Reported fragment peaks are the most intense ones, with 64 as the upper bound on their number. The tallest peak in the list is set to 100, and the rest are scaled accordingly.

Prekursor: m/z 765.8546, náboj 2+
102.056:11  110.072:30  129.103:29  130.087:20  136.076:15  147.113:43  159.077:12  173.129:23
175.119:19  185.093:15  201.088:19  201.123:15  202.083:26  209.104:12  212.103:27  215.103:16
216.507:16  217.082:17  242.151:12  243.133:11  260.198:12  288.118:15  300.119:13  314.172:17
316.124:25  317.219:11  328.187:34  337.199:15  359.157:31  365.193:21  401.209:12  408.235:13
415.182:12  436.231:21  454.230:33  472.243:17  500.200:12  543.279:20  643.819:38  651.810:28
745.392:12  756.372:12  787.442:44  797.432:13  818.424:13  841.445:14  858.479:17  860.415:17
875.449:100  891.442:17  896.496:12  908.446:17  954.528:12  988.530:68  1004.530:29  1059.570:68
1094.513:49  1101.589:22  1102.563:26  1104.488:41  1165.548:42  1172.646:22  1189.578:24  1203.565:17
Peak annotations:
mz,ion
147.113,y1 +K
260.198,y2 +L
317.219,y3 +G
787.442,y7
858.479,y8 +A
1189.578,y11 +SDE
643.819,y12²⁺ +P
129.103,y1-H2O
130.087,y1-NH3
841.445,y8-NH3
217.082,a2
102.056,Imm-E
Peptide call: DEPSDEAPMELGLK
ID confidence: almost certain, 99%
Modified residues: none
Intensity explained: 19%
Organism: Homo sapiens
Neutral mass: 1529.695 Da
Stretches of unproven order: D1-E2, S4-E6, P8-L11
Looks chimeric with: ASAELALGENSEVLK [z=2] - b2 159.077, b4 359.157, b5 472.243, b6 543.279, y7 818.424, y8 875.449, y9 988.530, y10 1059.570

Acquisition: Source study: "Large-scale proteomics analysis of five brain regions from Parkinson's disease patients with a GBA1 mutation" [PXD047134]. The sample is from Homo sapiens. Sample conditions: material: brain tissue; clinical group: idiopathic Parkinson's disease. Enzyme: trypsin. Instrument used: Q Exactive HF. Fragmentation used: HCD.